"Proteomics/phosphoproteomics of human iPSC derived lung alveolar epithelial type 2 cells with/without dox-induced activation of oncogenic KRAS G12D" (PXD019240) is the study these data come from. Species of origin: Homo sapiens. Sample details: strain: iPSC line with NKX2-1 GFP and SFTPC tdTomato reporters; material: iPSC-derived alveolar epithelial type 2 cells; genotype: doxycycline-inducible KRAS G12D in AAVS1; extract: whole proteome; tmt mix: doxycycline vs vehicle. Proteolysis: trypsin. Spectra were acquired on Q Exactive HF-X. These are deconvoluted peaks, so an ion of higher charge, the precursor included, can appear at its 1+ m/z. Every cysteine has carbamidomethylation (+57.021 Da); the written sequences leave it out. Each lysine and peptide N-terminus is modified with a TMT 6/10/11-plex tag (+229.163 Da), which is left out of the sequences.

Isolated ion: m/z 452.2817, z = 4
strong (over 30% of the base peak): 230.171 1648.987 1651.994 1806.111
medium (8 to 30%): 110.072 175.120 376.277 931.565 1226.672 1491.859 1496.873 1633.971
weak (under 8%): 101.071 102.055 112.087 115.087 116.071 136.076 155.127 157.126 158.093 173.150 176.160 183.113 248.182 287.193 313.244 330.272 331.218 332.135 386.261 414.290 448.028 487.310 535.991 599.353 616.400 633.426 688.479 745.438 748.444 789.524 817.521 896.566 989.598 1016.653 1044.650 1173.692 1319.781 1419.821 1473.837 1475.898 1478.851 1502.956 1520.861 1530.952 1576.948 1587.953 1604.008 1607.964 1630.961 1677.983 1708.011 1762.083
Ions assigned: y1 +R at 175.12 | y3 +KT at 633.43 | y6 +NLE at 989.60 | y8 +KE at 1475.90 | b1 +T at 331.22 | b2 +K at 688.48 | b3 +E at 817.52 | b4 +N at 931.57 | b5 +L at 1044.65 | b6 +E at 1173.69 | b7 +K at 1530.95 | y1-NH3 at 158.09 | y3-NH3 at 616.40 | y4-NH3 at 745.44 | a3 at 789.52 | a5 at 1016.65 | a7 at 1502.96 | precursor-NH3⁴⁺ at 448.03 | precursor at 1806.11 | imm. E at 102.06 | imm. R-NH3 at 112.09 | whole tag at 230.17
Candidates, best first: {"TKENLEKTR": "99%"}
Mods: only the fixed ones | Calculated mass: 1805.0979 Da | Mass error: -0.1 ppm | Share of listed intensity explained: 49% | Bond coverage: 8 of 8 | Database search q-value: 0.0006 | Protein: Caveolae-associated protein 1 (CAVIN1, Q6NZI2) | Position in protein: 259-267 | Neutral mass: 1805.098 Da | Residues whose order the peaks leave open: none